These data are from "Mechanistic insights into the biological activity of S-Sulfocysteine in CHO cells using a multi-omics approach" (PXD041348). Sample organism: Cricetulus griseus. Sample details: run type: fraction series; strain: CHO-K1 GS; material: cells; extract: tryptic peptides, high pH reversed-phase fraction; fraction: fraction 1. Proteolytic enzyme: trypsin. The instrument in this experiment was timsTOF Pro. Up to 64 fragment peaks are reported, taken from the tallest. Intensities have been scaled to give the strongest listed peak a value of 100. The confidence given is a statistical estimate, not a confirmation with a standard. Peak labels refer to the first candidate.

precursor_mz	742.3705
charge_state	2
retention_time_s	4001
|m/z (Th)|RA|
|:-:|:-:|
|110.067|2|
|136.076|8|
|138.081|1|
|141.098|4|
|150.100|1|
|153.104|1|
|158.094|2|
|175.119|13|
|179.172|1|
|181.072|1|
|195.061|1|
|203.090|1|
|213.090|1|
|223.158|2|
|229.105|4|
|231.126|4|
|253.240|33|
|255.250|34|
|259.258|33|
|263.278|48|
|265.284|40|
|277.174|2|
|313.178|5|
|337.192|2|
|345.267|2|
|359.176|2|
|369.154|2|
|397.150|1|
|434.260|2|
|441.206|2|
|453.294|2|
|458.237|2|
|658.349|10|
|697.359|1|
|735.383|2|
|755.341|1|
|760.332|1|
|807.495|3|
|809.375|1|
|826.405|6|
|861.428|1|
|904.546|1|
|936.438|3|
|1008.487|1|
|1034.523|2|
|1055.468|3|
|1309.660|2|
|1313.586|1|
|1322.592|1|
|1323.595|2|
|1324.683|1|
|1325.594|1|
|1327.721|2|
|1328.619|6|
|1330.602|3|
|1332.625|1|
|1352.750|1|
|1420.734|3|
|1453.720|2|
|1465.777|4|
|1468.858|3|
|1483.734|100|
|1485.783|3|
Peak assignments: 175.119: y1, 458.237: y4, 658.349: y6, 936.438: y8, 434.260: b1, 826.405: b4, 158.094: y1-NH3, 441.206: y4-NH3, 809.375: b4-NH3, 1008.487: b6-H2O, 1483.734: precursor, 136.076: Imm-Y
Top candidate: [+304.2071]-ENYDISPADR (leaning)